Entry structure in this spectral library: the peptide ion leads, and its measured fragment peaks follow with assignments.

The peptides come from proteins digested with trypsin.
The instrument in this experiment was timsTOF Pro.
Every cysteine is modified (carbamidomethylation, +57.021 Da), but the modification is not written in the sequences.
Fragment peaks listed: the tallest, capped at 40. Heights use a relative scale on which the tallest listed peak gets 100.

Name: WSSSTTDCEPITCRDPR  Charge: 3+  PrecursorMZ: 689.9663
272.170, 39 <y2>
286.101, 15
439.158, 12
440.713, 13
507.756, 32 <y8(2+)>
543.295, 11 <y4>
549.223, 14 <b5>
582.708, 14
592.920, 13
597.721, 15
600.207, 14
615.929, 12
624.537, 16
638.753, 13
646.336, 16
656.239, 17
674.965, 16
677.979, 12
684.628, 17
696.761, 13
708.295, 14
709.202, 17
709.811, 39 <y11(2+)>
744.793, 11
760.331, 11 <y12(2+)>
787.808, 14
787.839, 11
801.847, 19 <y13-H2O(2+)>
810.868, 11 <y13(2+)>
816.571, 11
845.370, 11 <y14-H2O(2+)>
898.393, 74
923.388, 13
932.223, 13
932.410, 11 <y16-H2O(2+)>
941.403, 27 <y16(2+)>
952.901, 13
1707.740, 46 <y14>
1794.773, 100 <y15>
1796.772, 49
Posterior probability: 99%